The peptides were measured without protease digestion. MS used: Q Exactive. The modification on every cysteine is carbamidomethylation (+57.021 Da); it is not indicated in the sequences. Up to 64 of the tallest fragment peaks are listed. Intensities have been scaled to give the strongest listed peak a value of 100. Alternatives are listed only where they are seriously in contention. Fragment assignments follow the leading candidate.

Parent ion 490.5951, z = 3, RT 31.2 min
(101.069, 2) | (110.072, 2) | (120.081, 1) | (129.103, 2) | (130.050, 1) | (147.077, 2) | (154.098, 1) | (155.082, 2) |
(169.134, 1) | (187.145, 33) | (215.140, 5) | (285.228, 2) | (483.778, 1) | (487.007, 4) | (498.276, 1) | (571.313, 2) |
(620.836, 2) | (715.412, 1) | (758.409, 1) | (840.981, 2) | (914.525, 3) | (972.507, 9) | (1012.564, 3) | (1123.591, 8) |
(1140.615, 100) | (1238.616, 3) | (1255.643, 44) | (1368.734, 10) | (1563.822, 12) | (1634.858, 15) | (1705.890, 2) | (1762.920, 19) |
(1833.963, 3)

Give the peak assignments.
mz,ion
130.050,y1-17
147.077,y1
187.145,a2
215.140,b2
914.525,y8
1123.591,y10-17
1140.615,y10
1238.616,y11-17
1255.643,y11
1368.734,y12

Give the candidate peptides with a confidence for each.
TLDPERLGREGVQ
Match confidence: 0.99
Not ruled out: none found

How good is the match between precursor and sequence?
The m/z should be 490.5951 in theory, so the error is 0.0 ppm.

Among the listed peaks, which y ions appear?
y1, y8, y10, y11 and y12.

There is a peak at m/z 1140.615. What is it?
At m/z 1140.615 the ion is y10, which denotes the last 10 residues (PERLGREGVQ), charge 1+.